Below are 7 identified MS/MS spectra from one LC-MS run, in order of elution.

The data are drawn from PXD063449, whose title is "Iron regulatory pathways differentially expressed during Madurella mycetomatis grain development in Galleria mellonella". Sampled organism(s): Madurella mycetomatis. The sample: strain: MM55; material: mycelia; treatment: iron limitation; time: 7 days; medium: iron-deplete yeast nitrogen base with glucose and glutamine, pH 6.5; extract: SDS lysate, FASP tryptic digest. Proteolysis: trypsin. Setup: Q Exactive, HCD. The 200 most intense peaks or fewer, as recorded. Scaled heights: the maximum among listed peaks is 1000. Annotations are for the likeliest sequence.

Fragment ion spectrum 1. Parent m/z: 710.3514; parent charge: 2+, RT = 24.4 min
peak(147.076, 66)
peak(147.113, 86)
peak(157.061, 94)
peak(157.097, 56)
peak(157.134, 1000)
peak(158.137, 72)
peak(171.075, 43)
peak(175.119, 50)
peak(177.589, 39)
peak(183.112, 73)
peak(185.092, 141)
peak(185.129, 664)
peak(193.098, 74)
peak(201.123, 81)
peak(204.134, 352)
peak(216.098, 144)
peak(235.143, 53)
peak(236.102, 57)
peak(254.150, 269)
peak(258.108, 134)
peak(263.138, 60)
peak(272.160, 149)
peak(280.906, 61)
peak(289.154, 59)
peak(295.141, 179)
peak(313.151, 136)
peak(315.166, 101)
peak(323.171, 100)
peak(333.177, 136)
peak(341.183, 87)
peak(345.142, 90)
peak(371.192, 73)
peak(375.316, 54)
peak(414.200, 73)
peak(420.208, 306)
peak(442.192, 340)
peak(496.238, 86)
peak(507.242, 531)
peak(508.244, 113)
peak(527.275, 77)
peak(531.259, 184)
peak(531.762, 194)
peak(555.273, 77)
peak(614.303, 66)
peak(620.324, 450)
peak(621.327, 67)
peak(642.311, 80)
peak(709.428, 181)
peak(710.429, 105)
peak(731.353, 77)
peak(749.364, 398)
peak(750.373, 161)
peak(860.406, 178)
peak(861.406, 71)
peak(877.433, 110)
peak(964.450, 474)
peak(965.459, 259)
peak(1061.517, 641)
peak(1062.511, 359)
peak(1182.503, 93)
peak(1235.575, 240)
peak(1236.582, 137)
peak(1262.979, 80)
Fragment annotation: 157.134 a2+, 185.129 b2+, 1061.517 y10+, 507.242 y5+, 964.450 y9+, 620.324 y6+, 749.364 y7+, 1062.511 y10+ isotope, 204.134 y2+, 442.192 PSQE internal, 420.208 y4+, 254.150 b3-H2O+, 965.459 y9+ isotope, 1235.575 y12+, 531.762 y10++ isotope, 531.259 y10++, 295.141 PSQ-H2O internal, 860.406 y8-NH3+, 750.373 y7+ isotope, 272.160 b3+, 216.098 SQ internal, 185.092 SP internal, 1236.582 y12+ isotope, 333.177 y3+, 313.151 PSQ internal, 258.108 QE internal, 508.244 y5+ isotope, 877.433 y8+, 315.166 y3-H2O+, 345.142 SQE internal, 341.183 b4-H2O+, 147.113 y1+, 201.123 LS internal, 642.311 PSQELS internal, 731.353 y7-H2O+, 555.273 PSQEL internal, 371.192 QEL internal, 183.112 LS-H2O internal, 158.137 a2+ isotope, 861.406 y8-NH3+ isotope, 621.327 y6+ isotope, 157.097 SP-CO internal
Top candidate: ALSSPSQELSSEGK
P(correct): 0.99
Precursor mass error: -0.5 ppm | Protein: Uncharacterized protein (MMYC01_204742, A0A175W7J6)

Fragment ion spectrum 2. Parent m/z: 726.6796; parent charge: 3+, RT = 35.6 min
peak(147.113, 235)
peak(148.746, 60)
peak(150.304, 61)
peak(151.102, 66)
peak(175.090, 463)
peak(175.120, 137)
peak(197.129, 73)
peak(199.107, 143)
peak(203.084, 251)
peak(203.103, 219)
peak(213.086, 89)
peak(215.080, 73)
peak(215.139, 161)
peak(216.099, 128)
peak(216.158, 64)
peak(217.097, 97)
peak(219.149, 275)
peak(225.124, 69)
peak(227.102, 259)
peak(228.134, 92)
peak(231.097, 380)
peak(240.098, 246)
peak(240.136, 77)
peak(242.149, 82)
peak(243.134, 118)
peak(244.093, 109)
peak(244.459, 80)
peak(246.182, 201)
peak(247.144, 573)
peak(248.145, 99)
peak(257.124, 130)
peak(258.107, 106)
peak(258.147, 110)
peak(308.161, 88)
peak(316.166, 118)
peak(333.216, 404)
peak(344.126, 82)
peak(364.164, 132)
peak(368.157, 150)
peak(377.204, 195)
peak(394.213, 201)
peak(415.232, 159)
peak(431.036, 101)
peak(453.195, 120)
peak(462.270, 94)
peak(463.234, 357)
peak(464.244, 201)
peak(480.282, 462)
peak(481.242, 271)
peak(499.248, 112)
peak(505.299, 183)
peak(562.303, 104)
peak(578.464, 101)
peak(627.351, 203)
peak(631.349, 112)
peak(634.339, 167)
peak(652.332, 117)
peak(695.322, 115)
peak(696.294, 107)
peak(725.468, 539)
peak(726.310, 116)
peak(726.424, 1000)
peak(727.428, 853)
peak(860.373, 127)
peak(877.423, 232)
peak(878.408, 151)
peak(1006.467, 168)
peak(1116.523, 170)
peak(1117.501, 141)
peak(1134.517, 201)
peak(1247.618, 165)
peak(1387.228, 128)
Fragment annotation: 175.090 a2+, 203.084 b2+, 147.113 y1+, 877.423 y7+, 1134.517 y9+, 377.204 y3+, 505.299 y4+, 1116.523 y9-H2O+, 1006.467 y8+, 634.339 y5+, 1247.618 y10+, 1117.501 y9-NH3+, 499.248 LEQQ internal, 258.147 y2-H2O+
Top candidate: AMTELEQQLQENEEKTEK
P(correct): 0.99
Precursor mass error: +0.5 ppm | Protein: Structural maintenance of chromosomes protein (MMYC01_200275, A0A175WHE4)

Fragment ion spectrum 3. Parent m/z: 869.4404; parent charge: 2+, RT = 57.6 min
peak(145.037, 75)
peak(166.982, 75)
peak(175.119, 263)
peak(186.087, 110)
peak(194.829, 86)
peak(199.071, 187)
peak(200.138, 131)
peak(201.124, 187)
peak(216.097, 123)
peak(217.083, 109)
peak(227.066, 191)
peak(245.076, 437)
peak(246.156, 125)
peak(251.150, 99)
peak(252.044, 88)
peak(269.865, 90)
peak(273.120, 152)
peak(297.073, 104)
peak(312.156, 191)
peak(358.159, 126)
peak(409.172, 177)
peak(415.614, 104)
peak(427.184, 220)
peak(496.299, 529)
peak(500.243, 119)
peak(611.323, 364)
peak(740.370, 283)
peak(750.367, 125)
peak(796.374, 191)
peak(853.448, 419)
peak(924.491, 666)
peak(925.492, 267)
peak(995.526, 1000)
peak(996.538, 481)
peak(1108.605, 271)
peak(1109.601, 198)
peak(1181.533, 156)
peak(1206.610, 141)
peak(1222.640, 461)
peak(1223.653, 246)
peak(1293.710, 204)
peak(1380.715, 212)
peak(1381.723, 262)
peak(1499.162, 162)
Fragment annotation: 995.526 y9+, 924.491 y8+, 496.299 y4+, 996.538 y9+ isotope, 1222.640 y11+, 245.076 b2+, 853.448 y7+, 611.323 y5+, 740.370 y6+, 1108.605 y10+, 925.492 y8+ isotope, 175.119 y1+, 1381.723 y13+ isotope, 1223.653 y11+ isotope, 427.184 b4-H2O+, 1380.715 y13+, 1109.601 y10+ isotope, 796.374 b8-H2O+, 227.066 b2-H2O+, 201.124 IS internal, 273.120 SAN internal, 358.159 b3+, 246.156 y2+, 186.087 AN internal, 217.083 a2+, 251.150 LH internal
Top candidate: EDISANLAALEDLHAR
P(correct): 0.99
Precursor mass error: -1.8 ppm | Protein: Urease accessory protein G (MMYC01_202108, A0A175WAA6)

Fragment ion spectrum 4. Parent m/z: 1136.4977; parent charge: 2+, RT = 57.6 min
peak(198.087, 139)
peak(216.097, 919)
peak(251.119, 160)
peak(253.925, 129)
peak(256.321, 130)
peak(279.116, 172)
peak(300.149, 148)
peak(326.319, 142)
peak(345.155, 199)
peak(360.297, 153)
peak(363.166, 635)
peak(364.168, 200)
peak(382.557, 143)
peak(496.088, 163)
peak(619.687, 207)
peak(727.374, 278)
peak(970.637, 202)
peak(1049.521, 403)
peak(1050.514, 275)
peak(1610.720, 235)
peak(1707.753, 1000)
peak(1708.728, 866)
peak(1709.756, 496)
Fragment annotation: 1707.753 y16+, 216.097 b2+, 363.166 b3+, 1049.521 y10+, 1610.720 y15+, 364.168 b3+ isotope, 345.155 b3-H2O+, 279.116 FM internal, 251.119 FM-CO internal, 198.087 b2-H2O+
Top candidate: TNFMAPGMEEDRPMGQVAYGA
P(correct): 0.90
Precursor mass error: +2.2 ppm | Protein: NADH-ubiquinone oxidoreductase 78 kDa subunit, mitochondrial (MMYC01_201397, A0A175WCI6)

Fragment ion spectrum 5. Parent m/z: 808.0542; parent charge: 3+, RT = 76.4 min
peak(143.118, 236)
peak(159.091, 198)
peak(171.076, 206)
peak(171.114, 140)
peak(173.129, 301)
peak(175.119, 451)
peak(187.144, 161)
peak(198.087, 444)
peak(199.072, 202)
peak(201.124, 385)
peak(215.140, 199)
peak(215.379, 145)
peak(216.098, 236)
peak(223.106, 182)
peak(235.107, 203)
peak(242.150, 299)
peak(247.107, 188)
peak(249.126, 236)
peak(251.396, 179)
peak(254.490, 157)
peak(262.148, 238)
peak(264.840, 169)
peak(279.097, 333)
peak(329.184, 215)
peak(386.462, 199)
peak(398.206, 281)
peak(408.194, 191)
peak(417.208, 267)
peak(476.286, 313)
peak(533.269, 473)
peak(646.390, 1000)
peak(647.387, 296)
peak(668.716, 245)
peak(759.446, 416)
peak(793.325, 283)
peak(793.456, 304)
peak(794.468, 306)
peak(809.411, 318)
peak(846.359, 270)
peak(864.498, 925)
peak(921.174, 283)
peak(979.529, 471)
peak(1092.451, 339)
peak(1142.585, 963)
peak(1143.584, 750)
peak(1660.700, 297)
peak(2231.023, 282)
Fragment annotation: 646.390 y6+, 1142.585 y10+, 864.498 y8+, 1143.584 y10+ isotope, 979.529 y9+, 175.119 y1+, 198.087 NT-H2O internal, 1092.451 b11-H2O+, 279.097 YD internal, 476.286 y4+, 793.456 y7+, 647.387 y6+ isotope, 2231.023 b22-NH3+, 846.359 b9+, 262.148 y2+, 143.118 AV-CO internal, 216.098 NT internal, 215.140 LT internal, 187.144 LT-CO internal, 171.114 AV internal
Top candidate: KNTGAGDDSYTAVYDAFGLLTSR
P(correct): 0.90
Precursor mass error: -1.7 ppm | Protein: Probable guanine deaminase (MMYC01_208576, A0A175W233)

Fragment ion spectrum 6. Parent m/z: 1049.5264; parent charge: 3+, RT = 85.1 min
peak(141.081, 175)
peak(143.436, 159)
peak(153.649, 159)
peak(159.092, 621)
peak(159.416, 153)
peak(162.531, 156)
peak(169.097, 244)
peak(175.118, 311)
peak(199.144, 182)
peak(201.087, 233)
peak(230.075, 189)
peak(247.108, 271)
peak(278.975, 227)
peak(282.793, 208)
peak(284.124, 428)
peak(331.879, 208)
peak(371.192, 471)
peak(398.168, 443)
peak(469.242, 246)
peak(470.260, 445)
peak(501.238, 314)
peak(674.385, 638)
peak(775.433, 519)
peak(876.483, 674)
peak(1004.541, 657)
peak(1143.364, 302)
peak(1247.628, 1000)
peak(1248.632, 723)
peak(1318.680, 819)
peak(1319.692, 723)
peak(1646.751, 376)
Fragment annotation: 1247.628 y11+, 1318.680 y12+, 1248.632 y11+ isotope, 1319.692 y12+ isotope, 876.483 y8+, 1004.541 y9+, 674.385 y6+, 159.092 imm. W, 775.433 y7+, 371.192 VAEA internal, 470.260 b5+, 398.168 PADGG internal, 284.124 PAD internal, 175.118 y1+, 169.097 PA internal, 201.087 AE internal, 199.144 b2+
Top candidate: VVAEAVDYEGIWPADGGVAGWQTTSAELVR
P(correct): 0.90
Precursor mass error: +6.9 ppm | Protein: Bifunctional pinoresinol-lariciresinol reductase 2 (MMYC01_201605, A0A175WBQ4)

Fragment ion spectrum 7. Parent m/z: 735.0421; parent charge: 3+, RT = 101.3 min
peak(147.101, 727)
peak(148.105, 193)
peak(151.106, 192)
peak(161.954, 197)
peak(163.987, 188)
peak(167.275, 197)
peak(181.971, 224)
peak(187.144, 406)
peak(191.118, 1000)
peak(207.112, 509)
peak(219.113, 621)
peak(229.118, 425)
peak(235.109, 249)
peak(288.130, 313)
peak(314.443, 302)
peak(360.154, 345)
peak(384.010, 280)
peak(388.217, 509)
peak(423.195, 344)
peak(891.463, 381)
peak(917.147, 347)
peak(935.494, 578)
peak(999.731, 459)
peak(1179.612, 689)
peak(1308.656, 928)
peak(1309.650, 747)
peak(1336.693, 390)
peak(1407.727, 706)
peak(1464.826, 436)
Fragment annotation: 191.118 a2+, 1308.656 y11+, 1309.650 y11+ isotope, 1407.727 y12+, 1179.612 y10+, 219.113 b2+, 935.494 y8+, 207.112 SF-CO internal, 388.217 y4+, 229.118 VE internal, 288.130 b3-H2O+, 235.109 SF internal
Top candidate: FASFETIVEMIYDRLPGSK
P(correct): 0.90
Precursor mass error: +0.6 ppm | Protein: Mitochondrial phosphate carrier protein 3, mitochondrial (MMYC01_202318, A0A175WEE4)